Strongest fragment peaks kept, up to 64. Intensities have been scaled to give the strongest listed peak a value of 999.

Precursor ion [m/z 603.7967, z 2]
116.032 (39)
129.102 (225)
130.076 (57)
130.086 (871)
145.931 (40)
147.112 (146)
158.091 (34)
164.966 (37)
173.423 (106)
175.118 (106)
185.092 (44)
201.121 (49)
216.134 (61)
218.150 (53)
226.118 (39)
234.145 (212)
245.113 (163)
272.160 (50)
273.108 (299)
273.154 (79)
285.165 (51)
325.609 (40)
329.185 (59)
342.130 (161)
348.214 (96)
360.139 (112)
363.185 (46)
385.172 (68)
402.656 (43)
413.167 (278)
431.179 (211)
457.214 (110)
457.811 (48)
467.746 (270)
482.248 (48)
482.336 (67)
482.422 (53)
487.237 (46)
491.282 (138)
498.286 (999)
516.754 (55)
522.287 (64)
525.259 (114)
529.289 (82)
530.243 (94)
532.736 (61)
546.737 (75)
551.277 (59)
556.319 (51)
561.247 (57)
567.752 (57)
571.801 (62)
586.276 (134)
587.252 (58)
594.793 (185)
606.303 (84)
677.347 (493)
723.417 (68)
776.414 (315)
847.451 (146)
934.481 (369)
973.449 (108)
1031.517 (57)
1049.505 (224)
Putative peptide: [Acetyl]-VDSSVADKESK
Est. probability: 90%
Modifications: acetylation on the N-terminus; Formula: C49H83N13O22; Error: +1.1 ppm; Matched intensity: 40%; Cleavages seen: 7 of 10; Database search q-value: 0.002; Source protein: Oxaloacetate decarboxylase alpha subunit (ABID13_002800, A0AA41K5X9); Organism: Enterocloster citroniae; Observed mass: 1205.579 Da; Residues the ladder does not order: V1-S4
Ions assigned:
116.032 (39) <n/a>
129.102 (225) <y1-H2O>
130.076 (57) <n/a>
130.086 (871) <y1-NH3>
145.931 (40) <n/a>
147.112 (146) <y1>
158.091 (34) <n/a>
164.966 (37) <n/a>
173.423 (106) <n/a>
175.118 (106) <n/a>
185.092 (44) <n/a>
201.121 (49) <n/a>
216.134 (61) <y2-H2O>
218.150 (53) <n/a>
226.118 (39) <n/a>
234.145 (212) <y2>
245.113 (163) <n/a>
272.160 (50) <n/a>
273.108 (299) <n/a>
273.154 (79) <n/a>
285.165 (51) <n/a>
325.609 (40) <n/a>
329.185 (59) <n/a>
342.130 (161) <n/a>
348.214 (96) <n/a>
360.139 (112) <n/a>
363.185 (46) <y3>
385.172 (68) <n/a>
402.656 (43) <n/a>
413.167 (278) <b4-H2O>
431.179 (211) <b4>
457.214 (110) <n/a>
457.811 (48) <n/a>
467.746 (270) <n/a>
482.248 (48) <n/a>
482.336 (67) <n/a>
482.422 (53) <n/a>
487.237 (46) <n/a>
491.282 (138) <y4>
498.286 (999) <n/a>
516.754 (55) <n/a>
522.287 (64) <n/a>
525.259 (114) <n/a>
529.289 (82) <n/a>
530.243 (94) <b5>
532.736 (61) <n/a>
546.737 (75) <n/a>
551.277 (59) <n/a>
556.319 (51) <n/a>
561.247 (57) <n/a>
567.752 (57) <n/a>
571.801 (62) <n/a>
586.276 (134) <n/a>
587.252 (58) <n/a>
594.793 (185) <parent-H2O^2>
606.303 (84) <y5>
677.347 (493) <y6>
723.417 (68) <n/a>
776.414 (315) <y7>
847.451 (146) <n/a>
934.481 (369) <n/a>
973.449 (108) <b9>
1031.517 (57) <n/a>
1049.505 (224) <n/a>

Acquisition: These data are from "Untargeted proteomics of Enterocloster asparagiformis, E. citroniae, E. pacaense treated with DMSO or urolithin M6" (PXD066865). Sample details: material: cell lysate; treatment: vehicle (DMSO); time: 4 h. The digesting enzyme was trypsin. Mass spectrometer used: Orbitrap Fusion.